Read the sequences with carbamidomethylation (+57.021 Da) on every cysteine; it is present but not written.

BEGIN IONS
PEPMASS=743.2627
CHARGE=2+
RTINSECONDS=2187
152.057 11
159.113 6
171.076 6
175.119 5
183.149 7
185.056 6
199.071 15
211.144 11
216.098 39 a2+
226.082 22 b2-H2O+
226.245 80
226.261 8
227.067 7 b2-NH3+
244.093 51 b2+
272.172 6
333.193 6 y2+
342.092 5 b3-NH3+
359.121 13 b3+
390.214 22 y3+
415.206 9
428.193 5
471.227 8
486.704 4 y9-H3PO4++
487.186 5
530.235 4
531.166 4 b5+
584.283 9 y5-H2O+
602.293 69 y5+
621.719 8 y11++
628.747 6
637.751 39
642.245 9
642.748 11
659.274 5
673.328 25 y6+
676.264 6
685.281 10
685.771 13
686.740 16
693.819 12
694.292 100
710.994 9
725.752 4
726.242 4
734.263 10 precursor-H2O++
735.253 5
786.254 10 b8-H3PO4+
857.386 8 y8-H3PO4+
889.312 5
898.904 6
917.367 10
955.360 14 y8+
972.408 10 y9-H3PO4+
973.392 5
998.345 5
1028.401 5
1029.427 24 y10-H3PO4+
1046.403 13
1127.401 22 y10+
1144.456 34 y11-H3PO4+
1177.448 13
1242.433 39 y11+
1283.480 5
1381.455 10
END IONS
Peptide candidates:
1. NEDGDS[Phospho]DAPDGWK (0.99)
Modifications: phosphorylation on S6; Matched intensity: 47%; Backbone bonds with an ion: 7 of 12; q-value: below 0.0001; Measured neutral mass: 1484.511 Da; Order not shown by the fragments: N1-E2, G4-D5, S6-D7, P9-D10, W12-K13

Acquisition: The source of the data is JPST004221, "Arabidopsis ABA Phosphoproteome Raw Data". Biological source: Arabidopsis thaliana. Sample details: strain: Col-0; genotype: wild type; material: root; treatment: abscisic acid (ABA); dose: 50 µM; time: 0 min; extract: phosphopeptide enrichment (HAMMOC). Digestion was done with trypsin. The measurements used Q Exactive as the mass spectrometer and HCD for fragmentation.